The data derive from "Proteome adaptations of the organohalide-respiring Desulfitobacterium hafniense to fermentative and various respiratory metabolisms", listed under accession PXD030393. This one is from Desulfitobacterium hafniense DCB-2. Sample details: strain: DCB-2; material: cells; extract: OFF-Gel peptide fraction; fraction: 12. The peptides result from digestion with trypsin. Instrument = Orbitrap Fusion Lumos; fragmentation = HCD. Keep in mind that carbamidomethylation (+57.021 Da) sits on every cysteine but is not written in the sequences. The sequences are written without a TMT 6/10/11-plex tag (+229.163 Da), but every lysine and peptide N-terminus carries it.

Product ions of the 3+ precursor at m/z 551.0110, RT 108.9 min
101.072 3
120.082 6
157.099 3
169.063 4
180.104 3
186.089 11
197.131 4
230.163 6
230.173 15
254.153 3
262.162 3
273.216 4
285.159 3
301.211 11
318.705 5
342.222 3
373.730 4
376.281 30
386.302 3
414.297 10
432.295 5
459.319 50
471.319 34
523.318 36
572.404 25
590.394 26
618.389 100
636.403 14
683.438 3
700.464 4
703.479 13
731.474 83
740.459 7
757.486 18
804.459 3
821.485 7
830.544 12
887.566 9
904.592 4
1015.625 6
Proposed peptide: AIGFLVGQIM[Oxidation]K - 99%
Modified residues: oxidation on M10; Molecular formula: C71[13C]8H133N15[15N]2O18S; Share of listed intensity explained: 93%; Source protein: Aspartyl/glutamyl-tRNA(Asn/Gln) amidotransferase subunit B (gatB, B8FP47); Protein positions: 452-462; Species: Desulfitobacterium hafniense; Neutral mass: 1650.011 Da; Order not shown by the fragments: none
Annotated peaks: 618.389 -> b4, 731.474 -> b5, 459.319 -> y2-CH4SO, 523.318 -> y2, 471.319 -> b3, 376.281 -> y1, 590.394 -> a4, 572.404 -> y3-CH4SO, 757.486 -> y5-CH4SO, 230.173 -> tag ion, 636.403 -> y3, 703.479 -> a5, 830.544 -> b6, 301.211 -> b1, 186.089 -> int GQ, 414.297 -> b2, 887.566 -> b7, 821.485 -> y5, 230.163 -> y2-CH4SO²⁺, 120.082 -> imm. F, 1015.625 -> b8, 318.705 -> y3²⁺, 273.216 -> a1, 700.464 -> y4-CH4SO, 804.459 -> y5-NH3, 285.159 -> int VGQ, 262.162 -> y2²⁺, 386.302 -> a2, 157.099 -> int VG, 101.072 -> imm. Q